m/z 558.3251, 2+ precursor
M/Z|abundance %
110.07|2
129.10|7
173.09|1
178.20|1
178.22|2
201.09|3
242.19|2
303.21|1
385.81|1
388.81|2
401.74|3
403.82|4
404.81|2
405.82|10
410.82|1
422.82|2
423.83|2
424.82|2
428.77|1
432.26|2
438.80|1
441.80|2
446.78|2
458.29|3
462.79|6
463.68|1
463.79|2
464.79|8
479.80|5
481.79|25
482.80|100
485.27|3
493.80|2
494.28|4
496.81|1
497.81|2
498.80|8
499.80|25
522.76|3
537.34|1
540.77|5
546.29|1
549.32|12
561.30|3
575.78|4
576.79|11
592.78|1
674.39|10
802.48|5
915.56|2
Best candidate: EALKLEERK
Est. probability: 0.99
Modifications: none
Molecular formula: C48H86N14O16
Monoisotopic mass: 1114.6346 Da
Share of listed intensity explained: 19%
Backbone bonds with an ion: 8 of 8
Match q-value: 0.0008
Protein: Complement C3 (C3, I2CT48)
Position in protein: 1592-1600
Species: Macaca mulatta
Observed mass: 1114.636 Da
Order not shown by the fragments: none
Peak annotations: 129.10 y1-H2O | 173.09 a2 | 201.09 b2 | 303.21 y2 | 401.74 y6 2+ | 432.26 y3 | 458.29 y7 2+ | 485.27 b8 2+ | 493.80 y8 2+ | 537.34 b5-H2O | 549.32 precursor-H2O 2+ | 561.30 y4 | 674.39 y5 | 802.48 y6 | 915.56 y7

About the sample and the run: The biological material was derived from Macaca mulatta. Recorded for this sample: material: depleted plasma; health: cortical injury of primary motor cortex; time: 14 days after injury (before second infusion). The digestion used trypsin. Note that the data were acquired on Orbitrap Fusion Lumos with HCD fragmentation.